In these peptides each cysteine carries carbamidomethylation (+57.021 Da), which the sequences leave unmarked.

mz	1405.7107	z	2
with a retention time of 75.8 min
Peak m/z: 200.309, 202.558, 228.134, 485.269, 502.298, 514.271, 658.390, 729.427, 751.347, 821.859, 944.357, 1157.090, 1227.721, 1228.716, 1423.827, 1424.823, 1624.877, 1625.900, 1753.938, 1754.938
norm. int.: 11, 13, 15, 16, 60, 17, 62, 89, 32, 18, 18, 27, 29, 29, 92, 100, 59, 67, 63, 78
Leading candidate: AAGAGEDADWLEGGSPVSGQLLAGVQVQK
Confidence: fairly confident
Modifications: none; Monoisotopic mass: 2809.3883 Da; Share of listed intensity explained: 79%; Organism: Homo sapiens; Neutral mass: 2809.407 Da; Residues whose order the peaks leave open: A1-W10, G13-S15, P16-V17, S18-L22, G24-V25, Q26-K29
Ion assignments: int VQ (228.13), y4-NH3 (485.27), y4 (502.30), y6 (658.39), y7 (729.43), b10 (944.36), y12 (1227.72), y12 13C (1228.72), y14 (1423.83), y14 13C (1424.82), y17 (1624.88), y18 (1753.94), y18 13C (1754.94)

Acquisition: Organism: Homo sapiens. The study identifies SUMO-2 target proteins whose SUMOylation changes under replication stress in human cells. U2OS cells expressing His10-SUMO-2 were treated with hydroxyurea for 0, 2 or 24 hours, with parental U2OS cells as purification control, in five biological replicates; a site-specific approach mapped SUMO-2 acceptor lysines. Recorded for this sample: strain: U2OS; treatment: hydroxyurea; time: 2 h; extract: His10-SUMO-2 conjugate purification (denaturing). Enzyme used for proteolysis: trypsin. Peptides were fragmented with HCD.